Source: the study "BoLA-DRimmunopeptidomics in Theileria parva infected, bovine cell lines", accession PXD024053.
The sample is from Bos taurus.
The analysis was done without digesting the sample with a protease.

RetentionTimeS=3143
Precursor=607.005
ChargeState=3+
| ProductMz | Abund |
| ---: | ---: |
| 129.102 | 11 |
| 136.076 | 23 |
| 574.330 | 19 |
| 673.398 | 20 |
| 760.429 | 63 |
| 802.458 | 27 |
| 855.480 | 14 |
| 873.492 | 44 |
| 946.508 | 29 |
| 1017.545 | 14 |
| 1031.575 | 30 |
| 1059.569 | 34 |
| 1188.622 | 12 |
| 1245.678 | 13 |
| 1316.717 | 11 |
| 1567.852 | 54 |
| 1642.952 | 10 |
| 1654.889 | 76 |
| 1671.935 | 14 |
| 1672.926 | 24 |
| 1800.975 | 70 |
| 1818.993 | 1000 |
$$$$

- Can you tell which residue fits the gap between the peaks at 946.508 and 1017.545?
  Gap of 71.037 observed, consistent with residue mass 71.037 for alanine (A).

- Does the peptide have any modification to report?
  None to report.

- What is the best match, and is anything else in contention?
  FGERALKAWSVARLSQ (high)

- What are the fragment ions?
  {"574.330": "y5", "673.398": "y6", "760.429": "y7", "802.458": "b7", "855.480": "b8-H2O", "873.492": "b8", "946.508": "y8", "1017.545": "y9", "1031.575": "a9", "1059.569": "b9", "1245.678": "b11", "1316.717": "b12", "1671.935": "y15", "1672.926": "b15", "1818.993": "precursor"}